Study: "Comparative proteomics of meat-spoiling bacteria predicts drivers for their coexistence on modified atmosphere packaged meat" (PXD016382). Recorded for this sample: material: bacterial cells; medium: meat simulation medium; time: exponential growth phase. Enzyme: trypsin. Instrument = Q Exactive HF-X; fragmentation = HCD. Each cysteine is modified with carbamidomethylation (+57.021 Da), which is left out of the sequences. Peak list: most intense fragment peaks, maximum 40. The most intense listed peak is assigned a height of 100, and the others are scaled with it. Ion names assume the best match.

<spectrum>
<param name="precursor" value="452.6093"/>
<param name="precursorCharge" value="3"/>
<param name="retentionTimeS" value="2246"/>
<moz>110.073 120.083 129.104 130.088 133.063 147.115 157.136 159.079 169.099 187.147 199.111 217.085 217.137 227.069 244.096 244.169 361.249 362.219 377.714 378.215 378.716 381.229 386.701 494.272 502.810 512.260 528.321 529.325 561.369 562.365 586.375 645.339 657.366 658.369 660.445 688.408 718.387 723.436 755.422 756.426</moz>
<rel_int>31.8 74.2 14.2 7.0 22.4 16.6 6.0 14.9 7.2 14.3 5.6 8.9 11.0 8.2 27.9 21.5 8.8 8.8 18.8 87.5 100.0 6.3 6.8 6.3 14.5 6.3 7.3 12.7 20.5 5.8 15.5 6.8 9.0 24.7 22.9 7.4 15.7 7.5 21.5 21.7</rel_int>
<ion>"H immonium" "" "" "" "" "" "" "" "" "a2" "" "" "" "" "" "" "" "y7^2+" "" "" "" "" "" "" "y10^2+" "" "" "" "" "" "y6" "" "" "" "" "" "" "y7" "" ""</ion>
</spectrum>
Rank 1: TLHPAIHGGLLAR [0.90]
Mods: none
Matched intensity: 12%
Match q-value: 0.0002
Protein: Bifunctional purine biosynthesis protein PurH (purH, A0A2X0QCJ1)
Organism: Brochothrix thermosphacta
Stretches of unproven order: T1-H3, P4-I6, G8-R13